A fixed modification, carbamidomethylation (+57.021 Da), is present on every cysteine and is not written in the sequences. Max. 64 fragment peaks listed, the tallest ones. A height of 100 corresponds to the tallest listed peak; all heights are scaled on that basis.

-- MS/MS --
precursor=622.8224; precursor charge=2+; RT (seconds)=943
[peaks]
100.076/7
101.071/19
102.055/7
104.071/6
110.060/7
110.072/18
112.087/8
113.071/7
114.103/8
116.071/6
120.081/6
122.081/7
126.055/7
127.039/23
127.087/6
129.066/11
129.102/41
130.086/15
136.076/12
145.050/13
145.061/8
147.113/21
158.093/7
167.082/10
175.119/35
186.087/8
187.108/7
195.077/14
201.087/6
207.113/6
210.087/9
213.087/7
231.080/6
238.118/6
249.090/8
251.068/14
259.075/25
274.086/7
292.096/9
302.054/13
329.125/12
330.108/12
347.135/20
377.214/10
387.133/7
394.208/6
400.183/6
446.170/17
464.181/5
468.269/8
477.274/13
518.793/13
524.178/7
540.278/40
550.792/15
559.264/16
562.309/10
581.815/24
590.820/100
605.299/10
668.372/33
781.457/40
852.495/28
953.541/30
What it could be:
- GSM[+15.9949]TALKYTTR [very strong, 99%]
Modified residues: oxidation on M3; Formula: C52H89N15O18S; Calculated mass: 1243.6231 Da; Error: +5.8 ppm; Explained intensity: 47%; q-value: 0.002; Stretches of unproven order: G1-S2
Peak identities:
175.119,y1
377.214,y3
540.278,y4
668.372,y5
781.457,y6
852.495,y7
953.541,y8
477.274,y8²⁺
550.792,y9²⁺
145.061,b2
292.096,b3
464.181,b5
158.093,y1-NH3
468.269,y8-H2O²⁺
518.793,y9-CH4SO²⁺
274.086,b3-H2O
400.183,b5-CH4SO
446.170,b5-H2O
590.820,precursor-CH4SO²⁺
112.087,immonium R-NH3
136.076,immonium Y

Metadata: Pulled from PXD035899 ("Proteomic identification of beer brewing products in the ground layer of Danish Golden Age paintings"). Palaeoproteomic analysis of the ground layer of canvas paintings from the Danish Golden Age, to identify the protein-based materials used. Samples from ten paintings were digested and measured by LC-MS/MS alongside laboratory blanks, and the data were also processed with a metabolomics workflow. The sample: material: painting ground layer (canvas). Digestion was done with trypsin. Instrument and fragmentation method: Q Exactive HF, HCD.